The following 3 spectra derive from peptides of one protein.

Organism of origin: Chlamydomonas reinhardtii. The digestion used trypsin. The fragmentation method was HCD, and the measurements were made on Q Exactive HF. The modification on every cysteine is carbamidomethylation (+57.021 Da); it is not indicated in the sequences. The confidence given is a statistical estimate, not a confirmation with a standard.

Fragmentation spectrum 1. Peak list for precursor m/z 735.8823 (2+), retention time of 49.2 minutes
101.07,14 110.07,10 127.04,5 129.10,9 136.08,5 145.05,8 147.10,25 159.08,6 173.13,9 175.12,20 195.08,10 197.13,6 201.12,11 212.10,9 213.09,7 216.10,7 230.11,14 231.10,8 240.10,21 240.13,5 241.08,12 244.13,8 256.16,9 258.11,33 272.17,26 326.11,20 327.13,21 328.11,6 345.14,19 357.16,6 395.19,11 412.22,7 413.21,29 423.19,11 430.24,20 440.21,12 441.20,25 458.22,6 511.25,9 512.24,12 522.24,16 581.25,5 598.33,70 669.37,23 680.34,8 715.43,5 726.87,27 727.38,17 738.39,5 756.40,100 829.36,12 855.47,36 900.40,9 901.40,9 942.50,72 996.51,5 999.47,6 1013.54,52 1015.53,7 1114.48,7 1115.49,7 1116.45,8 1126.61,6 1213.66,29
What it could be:
1. QESLASVSAPAPASR | very high
Marked peaks: 175.12 y1; 430.24 y4; 598.33 y6; 669.37 y7; 756.40 y8; 855.47 y9; 942.50 y10; 1013.54 y11; 1126.61 y12; 1213.66 y13; 258.11 b2; 345.14 b3; 458.22 b4; 738.39 y8-H2O; 996.51 y11-NH3; 240.10 b2-H2O; 241.08 b2-NH3; 327.13 b3-H2O; 328.11 b3-NH3; 440.21 b4-H2O; 441.20 b4-NH3; 511.25 b5-H2O; 512.24 b5-NH3; 101.07 a1; 230.11 a2; 726.87 precursor-H2O(2+); 159.08 internal AS; 173.13 internal SL-CO; 201.12 internal SL; 240.13 internal APA

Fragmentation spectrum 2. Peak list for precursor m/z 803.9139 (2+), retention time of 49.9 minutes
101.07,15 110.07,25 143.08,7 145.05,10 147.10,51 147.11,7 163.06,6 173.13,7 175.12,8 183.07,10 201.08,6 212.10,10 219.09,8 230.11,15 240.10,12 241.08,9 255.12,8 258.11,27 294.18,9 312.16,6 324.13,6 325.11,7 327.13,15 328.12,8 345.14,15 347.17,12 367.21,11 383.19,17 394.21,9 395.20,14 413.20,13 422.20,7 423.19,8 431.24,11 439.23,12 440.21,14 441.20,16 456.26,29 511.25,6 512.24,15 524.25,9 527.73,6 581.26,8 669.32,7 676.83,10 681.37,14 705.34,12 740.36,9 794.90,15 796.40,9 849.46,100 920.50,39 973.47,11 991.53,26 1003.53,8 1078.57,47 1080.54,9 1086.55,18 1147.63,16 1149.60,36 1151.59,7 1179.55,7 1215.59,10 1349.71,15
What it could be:
1. QESLASAAPAGPAPPSR | very high
Marked peaks: 175.12 y1; 456.26 y4; 681.37 y7; 849.46 y9; 920.50 y10; 991.53 y11; 1078.57 y12; 1149.60 y13; 1349.71 y15; 258.11 b2; 345.14 b3; 439.23 y4-NH3; 240.10 b2-H2O; 241.08 b2-NH3; 327.13 b3-H2O; 328.12 b3-NH3; 440.21 b4-H2O; 441.20 b4-NH3; 511.25 b5-H2O; 512.24 b5-NH3; 669.32 b7-H2O; 740.36 b8-H2O; 101.07 a1; 230.11 a2; 794.90 precursor-H2O(2+); 143.08 internal AA; 394.21 internal PAGPA

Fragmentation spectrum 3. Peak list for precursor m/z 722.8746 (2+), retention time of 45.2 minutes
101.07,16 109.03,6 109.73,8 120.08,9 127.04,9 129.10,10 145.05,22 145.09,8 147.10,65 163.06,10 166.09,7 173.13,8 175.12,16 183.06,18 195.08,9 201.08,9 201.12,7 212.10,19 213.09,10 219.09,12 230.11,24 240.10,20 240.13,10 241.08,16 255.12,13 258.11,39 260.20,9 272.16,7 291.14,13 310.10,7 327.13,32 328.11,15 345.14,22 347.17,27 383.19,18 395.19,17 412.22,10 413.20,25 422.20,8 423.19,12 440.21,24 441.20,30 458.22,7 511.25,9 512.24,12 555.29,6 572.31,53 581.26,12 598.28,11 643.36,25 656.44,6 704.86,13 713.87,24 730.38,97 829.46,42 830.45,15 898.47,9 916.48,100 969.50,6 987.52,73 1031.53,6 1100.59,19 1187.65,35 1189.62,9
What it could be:
1. QESLASVSAPAAASR | very high
Marked peaks: 175.12 y1; 572.31 y6; 643.36 y7; 730.38 y8; 829.46 y9; 916.48 y10; 987.52 y11; 1100.59 y12; 1187.65 y13; 258.11 b2; 345.14 b3; 458.22 b4; 555.29 y6-NH3; 898.47 y10-H2O; 969.50 y11-H2O; 240.10 b2-H2O; 241.08 b2-NH3; 327.13 b3-H2O; 328.11 b3-NH3; 440.21 b4-H2O; 441.20 b4-NH3; 511.25 b5-H2O; 512.24 b5-NH3; 598.28 b6-H2O; 101.07 a1; 230.11 a2; 713.87 precursor-H2O(2+); 173.13 internal SL-CO; 201.12 internal SL; 240.13 internal APA; 272.16 internal SLA

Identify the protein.
Uncharacterized protein (CHLRE_16g682850v5, A0A2K3CUY1).

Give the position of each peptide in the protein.
QESLASAAPAGPAPPSR (498-514), QESLASVSAPAAASR (531-545), QESLASVSAPAPASR (546-560).

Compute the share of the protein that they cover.
Sequence coverage is 5% (47 of 864 residues).